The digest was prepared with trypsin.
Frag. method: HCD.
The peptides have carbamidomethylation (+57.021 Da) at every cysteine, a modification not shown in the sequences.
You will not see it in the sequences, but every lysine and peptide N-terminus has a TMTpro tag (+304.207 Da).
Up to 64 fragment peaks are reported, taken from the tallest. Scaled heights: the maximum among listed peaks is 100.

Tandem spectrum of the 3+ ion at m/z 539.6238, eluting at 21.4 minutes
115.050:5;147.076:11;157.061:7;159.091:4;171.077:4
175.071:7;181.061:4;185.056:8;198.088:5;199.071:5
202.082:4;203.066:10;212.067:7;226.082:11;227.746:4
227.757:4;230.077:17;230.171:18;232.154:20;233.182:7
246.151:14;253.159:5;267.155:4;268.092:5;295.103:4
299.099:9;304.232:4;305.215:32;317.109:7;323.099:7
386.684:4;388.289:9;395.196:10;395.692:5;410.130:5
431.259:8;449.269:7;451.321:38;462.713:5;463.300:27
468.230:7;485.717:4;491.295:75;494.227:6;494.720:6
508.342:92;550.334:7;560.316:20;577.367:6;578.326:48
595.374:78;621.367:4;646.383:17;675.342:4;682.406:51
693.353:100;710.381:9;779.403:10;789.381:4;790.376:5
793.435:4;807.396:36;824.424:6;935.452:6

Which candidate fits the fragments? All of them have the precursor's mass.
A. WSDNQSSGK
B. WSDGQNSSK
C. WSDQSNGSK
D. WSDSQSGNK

Option A: WSDNQSSGK.

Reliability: 0.99
Marked peaks:
| m/z | ion |
|---|---|
| 693.353 | b3 |
| 508.342 | y2 |
| 595.374 | y3 |
| 491.295 | b1 |
| 682.406 | y4 |
| 578.326 | b2 |
| 451.321 | y1 |
| 807.396 | b4 |
| 305.215 | whole tag |
| 463.300 | a1 |
| 560.316 | b2-H2O |
| 230.077 | internal-DN |
| 147.076 | internal-SS-CO |
| 203.066 | internal-SD |
| 779.403 | a4 |
| 299.099 | internal-SDN-H2O |
| 185.056 | internal-SD-H2O |
| 175.071 | internal-SS |
| 317.109 | internal-SDN |
| 550.334 | a2 |
| 157.061 | internal-SS-H2O |
| 935.452 | b5 |
| 577.367 | y3-H2O |
| 790.376 | b4-NH3 |
| 789.381 | b4-H2O |
| 793.435 | y5-NH3 |
| 675.342 | b3-H2O |
| 202.082 | internal-DN-CO |
| 159.091 | W immonium |